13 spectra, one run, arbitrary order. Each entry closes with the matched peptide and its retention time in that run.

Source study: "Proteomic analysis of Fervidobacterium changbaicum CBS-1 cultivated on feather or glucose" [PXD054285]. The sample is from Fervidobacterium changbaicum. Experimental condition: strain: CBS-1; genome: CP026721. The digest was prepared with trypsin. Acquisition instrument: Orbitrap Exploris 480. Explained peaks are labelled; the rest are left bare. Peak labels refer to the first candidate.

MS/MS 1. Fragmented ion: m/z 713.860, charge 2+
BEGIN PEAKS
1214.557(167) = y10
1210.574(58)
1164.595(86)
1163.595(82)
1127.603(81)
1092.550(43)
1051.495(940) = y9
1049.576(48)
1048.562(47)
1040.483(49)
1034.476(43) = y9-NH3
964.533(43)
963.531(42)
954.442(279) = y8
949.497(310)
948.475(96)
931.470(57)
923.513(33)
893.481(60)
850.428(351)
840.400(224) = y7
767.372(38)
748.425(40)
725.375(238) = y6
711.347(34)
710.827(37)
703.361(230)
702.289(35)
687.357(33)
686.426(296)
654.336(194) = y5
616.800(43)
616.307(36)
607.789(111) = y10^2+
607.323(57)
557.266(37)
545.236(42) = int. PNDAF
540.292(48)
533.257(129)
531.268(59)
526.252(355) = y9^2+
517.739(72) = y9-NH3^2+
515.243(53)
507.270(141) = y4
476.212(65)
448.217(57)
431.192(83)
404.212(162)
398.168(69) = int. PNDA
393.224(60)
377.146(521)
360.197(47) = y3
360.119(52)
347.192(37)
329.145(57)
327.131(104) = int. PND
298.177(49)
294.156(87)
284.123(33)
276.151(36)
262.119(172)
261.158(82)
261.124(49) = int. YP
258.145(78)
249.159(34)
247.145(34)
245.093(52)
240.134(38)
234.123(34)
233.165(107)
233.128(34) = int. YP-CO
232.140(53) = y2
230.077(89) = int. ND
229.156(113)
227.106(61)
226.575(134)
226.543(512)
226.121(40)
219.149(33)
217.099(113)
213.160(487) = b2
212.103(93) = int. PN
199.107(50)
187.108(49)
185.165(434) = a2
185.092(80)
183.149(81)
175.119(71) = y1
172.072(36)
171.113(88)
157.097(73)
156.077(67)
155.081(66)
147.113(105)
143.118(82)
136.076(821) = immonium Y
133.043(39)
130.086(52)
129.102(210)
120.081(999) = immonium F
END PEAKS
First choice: VLYPNDAFFQGR [99%]
tR = 73.2 min

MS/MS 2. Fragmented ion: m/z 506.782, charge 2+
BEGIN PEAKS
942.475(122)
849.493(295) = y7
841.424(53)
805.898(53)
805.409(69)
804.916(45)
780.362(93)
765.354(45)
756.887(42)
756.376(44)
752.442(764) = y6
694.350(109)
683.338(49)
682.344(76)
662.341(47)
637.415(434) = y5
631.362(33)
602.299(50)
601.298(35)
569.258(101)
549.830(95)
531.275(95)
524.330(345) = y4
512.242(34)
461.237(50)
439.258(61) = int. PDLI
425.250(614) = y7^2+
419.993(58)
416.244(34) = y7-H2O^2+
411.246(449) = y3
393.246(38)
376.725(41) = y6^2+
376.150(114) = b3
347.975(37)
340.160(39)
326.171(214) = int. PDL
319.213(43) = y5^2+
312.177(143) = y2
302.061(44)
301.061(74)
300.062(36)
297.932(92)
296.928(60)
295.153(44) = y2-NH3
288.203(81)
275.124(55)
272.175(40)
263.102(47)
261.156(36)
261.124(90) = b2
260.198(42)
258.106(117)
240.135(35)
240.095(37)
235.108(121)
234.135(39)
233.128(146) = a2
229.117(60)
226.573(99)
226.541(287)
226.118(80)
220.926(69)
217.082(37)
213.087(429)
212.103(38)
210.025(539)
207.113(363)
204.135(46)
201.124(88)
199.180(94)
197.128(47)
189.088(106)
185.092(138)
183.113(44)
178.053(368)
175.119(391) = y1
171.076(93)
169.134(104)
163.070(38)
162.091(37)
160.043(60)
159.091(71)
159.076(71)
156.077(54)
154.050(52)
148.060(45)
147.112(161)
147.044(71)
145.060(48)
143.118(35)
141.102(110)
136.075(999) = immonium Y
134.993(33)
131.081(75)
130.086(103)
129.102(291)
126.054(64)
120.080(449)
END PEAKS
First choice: YPDLIVHR [99%]
tR = 43.6 min

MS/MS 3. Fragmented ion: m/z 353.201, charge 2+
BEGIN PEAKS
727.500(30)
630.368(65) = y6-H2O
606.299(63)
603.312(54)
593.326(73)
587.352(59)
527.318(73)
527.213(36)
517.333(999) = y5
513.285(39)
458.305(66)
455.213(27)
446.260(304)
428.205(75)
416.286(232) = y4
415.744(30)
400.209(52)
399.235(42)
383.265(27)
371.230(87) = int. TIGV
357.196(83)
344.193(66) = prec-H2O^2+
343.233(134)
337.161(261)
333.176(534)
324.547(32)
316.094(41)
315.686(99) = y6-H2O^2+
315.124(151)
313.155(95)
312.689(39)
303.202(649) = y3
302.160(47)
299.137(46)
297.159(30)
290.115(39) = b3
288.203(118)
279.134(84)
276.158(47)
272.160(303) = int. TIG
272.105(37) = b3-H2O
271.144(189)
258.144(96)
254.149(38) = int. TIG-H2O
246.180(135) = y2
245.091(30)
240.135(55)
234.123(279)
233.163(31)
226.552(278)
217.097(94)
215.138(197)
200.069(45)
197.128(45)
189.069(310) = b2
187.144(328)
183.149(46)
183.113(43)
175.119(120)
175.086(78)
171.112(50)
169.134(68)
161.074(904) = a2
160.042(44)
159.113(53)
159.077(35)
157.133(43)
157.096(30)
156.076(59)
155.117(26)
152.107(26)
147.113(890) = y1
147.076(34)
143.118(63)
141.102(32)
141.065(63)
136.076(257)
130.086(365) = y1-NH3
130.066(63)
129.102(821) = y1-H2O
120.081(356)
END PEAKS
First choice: GMTIGVK [98%]
tR = 30.0 min

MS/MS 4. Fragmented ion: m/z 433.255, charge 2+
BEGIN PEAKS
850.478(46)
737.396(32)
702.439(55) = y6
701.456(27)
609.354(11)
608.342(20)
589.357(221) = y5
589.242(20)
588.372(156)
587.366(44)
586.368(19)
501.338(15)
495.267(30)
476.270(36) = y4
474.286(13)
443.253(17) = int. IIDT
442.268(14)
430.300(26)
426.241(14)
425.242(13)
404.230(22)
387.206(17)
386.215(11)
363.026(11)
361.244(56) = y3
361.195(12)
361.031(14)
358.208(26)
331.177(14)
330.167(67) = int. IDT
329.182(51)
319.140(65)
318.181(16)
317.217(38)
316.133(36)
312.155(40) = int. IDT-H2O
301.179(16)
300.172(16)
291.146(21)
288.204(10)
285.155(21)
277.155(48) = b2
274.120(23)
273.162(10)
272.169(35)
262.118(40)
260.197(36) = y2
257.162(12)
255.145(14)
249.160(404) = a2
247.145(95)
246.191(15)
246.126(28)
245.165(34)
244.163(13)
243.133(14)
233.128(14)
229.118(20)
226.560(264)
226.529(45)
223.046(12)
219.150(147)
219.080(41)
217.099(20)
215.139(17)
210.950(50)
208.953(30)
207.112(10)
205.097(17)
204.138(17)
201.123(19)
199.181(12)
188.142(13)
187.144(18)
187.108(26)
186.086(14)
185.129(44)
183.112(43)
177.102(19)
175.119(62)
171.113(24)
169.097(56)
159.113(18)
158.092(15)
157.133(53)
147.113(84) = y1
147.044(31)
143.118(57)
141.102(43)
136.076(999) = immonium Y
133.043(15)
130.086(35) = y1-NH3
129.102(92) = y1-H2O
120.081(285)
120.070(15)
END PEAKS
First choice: YIIDTLK [99%]
Looks chimeric with: YPAILEIHGGPK, 3+, precursor 432.24. Ions: y2 244.163, y4 358.208, y5 495.267, y7 737.396, y8 850.478
tR = 55.1 min

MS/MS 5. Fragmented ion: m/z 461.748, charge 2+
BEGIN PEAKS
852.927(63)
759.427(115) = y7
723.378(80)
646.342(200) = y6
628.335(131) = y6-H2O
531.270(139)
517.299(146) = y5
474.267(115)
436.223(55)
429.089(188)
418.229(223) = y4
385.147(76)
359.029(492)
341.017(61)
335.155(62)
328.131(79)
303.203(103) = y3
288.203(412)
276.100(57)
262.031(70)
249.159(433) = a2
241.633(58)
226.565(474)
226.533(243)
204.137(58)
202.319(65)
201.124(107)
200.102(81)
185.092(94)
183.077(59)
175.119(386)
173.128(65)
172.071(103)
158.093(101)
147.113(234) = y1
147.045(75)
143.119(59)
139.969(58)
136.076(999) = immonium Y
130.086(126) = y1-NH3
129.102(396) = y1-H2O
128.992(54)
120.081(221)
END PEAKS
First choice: YIEVDGVK [99%]
tR = 34.4 min

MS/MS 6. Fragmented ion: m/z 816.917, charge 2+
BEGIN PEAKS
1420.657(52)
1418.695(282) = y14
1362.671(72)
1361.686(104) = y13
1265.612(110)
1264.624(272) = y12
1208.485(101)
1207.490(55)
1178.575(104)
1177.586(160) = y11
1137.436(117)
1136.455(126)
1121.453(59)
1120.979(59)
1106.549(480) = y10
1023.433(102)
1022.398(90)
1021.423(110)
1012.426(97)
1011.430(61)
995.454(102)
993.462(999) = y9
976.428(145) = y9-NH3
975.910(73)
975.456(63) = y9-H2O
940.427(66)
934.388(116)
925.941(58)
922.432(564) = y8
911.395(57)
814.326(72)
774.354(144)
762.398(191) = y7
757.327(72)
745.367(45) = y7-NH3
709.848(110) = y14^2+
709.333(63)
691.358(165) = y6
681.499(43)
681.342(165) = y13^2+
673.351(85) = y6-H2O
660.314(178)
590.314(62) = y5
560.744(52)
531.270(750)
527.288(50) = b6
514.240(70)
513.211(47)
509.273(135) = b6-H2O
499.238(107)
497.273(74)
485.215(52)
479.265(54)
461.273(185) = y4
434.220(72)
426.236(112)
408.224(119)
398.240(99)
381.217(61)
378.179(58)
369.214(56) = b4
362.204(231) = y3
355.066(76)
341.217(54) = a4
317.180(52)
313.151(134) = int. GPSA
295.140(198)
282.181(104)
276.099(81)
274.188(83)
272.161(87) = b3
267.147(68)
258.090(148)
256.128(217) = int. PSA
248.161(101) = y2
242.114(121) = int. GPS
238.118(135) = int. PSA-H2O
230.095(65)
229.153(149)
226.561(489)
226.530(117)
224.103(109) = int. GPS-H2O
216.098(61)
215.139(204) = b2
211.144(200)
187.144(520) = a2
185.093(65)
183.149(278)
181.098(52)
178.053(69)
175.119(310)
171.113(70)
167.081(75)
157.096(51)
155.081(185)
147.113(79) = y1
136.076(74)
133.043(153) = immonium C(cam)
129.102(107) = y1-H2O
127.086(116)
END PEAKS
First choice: TLGPSALAC[Carbamidomethyl]ATEVNTK [99%]
tR = 59.0 min

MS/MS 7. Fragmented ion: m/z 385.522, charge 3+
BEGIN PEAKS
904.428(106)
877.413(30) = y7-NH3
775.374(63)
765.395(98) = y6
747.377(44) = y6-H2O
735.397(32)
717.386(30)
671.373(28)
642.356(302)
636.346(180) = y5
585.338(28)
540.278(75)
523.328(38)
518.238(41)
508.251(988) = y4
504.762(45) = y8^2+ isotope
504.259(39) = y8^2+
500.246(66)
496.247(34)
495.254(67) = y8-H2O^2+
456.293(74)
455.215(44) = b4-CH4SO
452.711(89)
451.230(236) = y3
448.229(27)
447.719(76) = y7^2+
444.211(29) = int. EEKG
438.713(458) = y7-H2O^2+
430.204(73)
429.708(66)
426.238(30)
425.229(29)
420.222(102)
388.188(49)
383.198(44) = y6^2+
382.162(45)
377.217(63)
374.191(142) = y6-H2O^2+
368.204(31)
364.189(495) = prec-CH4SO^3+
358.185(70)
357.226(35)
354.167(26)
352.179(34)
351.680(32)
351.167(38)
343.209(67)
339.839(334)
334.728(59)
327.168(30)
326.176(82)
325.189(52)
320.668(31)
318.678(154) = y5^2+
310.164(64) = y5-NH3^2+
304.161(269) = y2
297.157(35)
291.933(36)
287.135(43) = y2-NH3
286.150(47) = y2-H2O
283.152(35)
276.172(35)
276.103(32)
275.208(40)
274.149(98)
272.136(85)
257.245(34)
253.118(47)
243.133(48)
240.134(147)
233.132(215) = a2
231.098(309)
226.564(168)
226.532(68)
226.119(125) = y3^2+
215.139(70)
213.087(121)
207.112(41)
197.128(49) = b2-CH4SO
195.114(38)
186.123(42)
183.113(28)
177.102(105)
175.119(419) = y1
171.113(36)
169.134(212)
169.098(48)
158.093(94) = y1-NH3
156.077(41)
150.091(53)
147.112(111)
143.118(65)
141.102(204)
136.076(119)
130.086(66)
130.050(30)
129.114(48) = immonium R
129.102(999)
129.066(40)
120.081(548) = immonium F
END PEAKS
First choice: M[Oxidation]LEEKGFER [99%]
tR = 21.0 min

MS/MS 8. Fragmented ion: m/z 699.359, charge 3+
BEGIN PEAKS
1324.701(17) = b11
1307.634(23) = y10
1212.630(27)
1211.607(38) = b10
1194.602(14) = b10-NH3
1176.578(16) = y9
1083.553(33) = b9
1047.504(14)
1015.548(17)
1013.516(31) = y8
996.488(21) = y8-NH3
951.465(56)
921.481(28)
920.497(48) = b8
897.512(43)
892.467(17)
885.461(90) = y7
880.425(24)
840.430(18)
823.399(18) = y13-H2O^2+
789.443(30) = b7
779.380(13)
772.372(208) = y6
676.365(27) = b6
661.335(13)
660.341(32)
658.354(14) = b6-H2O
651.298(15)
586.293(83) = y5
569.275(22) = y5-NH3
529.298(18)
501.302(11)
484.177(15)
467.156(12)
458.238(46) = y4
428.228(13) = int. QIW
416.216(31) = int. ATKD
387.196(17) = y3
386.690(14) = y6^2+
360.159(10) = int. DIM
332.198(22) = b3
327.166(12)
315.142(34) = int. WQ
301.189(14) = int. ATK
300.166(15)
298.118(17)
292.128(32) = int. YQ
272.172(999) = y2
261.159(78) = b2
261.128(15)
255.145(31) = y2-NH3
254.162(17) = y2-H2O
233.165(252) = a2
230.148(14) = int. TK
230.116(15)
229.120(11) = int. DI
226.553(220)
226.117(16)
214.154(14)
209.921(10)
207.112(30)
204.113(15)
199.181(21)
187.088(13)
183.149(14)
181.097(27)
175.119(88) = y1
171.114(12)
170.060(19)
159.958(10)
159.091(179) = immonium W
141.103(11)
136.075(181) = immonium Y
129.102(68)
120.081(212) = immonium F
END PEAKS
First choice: FIATKDIMYQIWQADPR [99%]
tR = 86.6 min

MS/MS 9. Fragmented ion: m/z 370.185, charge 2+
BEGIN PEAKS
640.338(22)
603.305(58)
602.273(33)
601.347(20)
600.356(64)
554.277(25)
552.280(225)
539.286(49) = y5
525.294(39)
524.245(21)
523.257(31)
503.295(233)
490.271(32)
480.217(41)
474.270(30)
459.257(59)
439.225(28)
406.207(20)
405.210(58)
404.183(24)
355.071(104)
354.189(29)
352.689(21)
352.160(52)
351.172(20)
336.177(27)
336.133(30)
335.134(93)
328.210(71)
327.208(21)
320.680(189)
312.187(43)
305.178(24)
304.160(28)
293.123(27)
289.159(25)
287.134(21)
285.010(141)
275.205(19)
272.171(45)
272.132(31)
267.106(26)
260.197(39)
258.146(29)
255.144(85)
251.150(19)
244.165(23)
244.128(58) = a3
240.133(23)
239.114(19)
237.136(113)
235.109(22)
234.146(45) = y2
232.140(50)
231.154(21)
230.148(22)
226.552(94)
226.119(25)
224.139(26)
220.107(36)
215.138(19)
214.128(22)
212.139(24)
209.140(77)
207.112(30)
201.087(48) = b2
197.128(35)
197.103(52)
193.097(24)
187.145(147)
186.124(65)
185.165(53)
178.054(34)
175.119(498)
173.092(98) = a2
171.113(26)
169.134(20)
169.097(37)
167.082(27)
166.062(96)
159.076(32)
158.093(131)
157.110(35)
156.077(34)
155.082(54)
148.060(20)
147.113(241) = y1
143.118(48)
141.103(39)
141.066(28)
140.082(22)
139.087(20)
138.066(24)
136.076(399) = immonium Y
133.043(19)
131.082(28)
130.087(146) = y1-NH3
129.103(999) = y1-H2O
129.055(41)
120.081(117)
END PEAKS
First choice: AEAYASK [85%]
tR = 12.6 min

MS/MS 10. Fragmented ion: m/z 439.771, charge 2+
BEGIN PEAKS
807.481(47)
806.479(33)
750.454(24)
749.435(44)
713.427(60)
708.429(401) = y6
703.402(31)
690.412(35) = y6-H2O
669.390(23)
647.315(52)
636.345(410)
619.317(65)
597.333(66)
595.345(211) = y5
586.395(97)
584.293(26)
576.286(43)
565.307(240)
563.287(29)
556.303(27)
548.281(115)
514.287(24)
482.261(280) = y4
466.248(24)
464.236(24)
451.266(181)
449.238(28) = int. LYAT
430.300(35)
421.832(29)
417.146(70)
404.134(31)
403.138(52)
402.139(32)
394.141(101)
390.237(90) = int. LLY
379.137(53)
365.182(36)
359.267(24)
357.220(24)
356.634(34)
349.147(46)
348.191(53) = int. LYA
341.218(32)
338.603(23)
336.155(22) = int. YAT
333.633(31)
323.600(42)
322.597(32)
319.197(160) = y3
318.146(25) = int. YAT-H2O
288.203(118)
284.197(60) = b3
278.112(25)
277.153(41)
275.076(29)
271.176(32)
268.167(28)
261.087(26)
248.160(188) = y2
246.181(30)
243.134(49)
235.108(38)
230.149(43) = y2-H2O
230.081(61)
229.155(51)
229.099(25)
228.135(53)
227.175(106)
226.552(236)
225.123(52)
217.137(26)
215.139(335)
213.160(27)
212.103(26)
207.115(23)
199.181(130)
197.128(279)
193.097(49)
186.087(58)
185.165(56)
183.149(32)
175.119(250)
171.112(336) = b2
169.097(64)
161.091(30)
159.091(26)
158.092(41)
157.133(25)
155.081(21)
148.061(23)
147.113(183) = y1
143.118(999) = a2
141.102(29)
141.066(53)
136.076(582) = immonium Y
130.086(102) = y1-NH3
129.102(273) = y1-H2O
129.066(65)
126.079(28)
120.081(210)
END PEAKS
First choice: AVLLYATK [99%]
Looks chimeric with: ELANYLR, 2+, precursor 439.74. Ions: y1 175.119, b2 243.134, y2 288.203, y3 451.266, y4 565.307, y5 636.345, y6 749.435
tR = 45.5 min

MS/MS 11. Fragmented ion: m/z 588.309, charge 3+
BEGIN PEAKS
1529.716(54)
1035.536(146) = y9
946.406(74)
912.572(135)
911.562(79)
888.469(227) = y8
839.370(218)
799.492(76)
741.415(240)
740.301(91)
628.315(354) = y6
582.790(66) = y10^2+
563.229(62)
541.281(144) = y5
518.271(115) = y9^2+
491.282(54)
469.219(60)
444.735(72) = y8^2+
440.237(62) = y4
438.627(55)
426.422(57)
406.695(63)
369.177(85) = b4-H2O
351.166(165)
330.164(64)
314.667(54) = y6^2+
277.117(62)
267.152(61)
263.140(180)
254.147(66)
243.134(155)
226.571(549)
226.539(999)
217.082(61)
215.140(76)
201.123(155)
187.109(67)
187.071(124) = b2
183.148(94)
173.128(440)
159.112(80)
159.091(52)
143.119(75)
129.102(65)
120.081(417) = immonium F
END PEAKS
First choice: EGLSVLEFFISTHGAR [99%]
tR = 97.6 min

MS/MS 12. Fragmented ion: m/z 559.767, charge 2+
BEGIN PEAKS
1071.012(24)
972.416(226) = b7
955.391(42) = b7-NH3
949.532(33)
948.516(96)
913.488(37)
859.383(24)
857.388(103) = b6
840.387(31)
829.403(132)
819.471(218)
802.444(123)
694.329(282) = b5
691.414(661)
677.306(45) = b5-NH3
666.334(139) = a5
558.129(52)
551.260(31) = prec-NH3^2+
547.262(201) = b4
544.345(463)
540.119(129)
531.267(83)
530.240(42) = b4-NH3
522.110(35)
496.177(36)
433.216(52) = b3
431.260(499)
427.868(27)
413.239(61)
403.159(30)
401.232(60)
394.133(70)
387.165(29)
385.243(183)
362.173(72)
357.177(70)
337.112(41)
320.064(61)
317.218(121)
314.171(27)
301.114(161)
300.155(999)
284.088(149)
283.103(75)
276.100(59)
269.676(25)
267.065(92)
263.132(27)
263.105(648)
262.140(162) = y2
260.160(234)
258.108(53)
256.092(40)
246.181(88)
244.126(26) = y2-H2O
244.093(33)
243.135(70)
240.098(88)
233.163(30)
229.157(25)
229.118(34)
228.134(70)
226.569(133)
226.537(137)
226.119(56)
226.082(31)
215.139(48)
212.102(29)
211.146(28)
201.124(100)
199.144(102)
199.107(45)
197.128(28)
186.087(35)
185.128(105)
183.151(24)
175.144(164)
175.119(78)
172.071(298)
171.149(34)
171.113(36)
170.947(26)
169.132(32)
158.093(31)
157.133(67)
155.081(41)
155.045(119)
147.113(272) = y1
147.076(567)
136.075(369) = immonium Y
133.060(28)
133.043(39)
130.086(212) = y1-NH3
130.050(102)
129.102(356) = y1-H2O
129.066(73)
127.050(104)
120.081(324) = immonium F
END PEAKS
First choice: RFENFYDK [90%]
tR = 33.5 min

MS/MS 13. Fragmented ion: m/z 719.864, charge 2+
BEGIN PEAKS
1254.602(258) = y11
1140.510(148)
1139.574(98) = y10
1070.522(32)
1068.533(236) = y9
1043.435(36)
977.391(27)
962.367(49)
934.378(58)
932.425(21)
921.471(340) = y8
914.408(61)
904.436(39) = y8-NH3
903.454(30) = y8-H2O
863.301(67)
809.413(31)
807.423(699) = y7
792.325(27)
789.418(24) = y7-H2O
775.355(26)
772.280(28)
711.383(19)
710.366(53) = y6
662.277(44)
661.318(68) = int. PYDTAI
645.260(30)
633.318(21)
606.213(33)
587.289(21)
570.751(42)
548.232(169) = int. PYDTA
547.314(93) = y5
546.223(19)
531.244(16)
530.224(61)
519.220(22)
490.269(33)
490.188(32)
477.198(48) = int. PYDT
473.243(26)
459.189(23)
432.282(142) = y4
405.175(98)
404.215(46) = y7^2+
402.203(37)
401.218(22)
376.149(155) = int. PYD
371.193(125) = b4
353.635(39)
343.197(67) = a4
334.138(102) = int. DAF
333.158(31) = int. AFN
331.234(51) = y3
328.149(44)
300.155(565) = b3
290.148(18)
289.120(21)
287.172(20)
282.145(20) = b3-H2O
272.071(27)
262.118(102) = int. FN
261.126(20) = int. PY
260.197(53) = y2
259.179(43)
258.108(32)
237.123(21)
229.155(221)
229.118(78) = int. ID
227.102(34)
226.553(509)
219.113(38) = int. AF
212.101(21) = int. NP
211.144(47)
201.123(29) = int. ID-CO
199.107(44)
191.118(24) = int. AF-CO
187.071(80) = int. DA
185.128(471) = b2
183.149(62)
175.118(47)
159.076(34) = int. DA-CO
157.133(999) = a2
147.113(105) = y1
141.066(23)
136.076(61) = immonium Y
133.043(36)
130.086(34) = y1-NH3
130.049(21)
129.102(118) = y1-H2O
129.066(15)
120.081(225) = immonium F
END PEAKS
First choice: AIDAFNPYDTAIK [99%]
tR = 70.4 min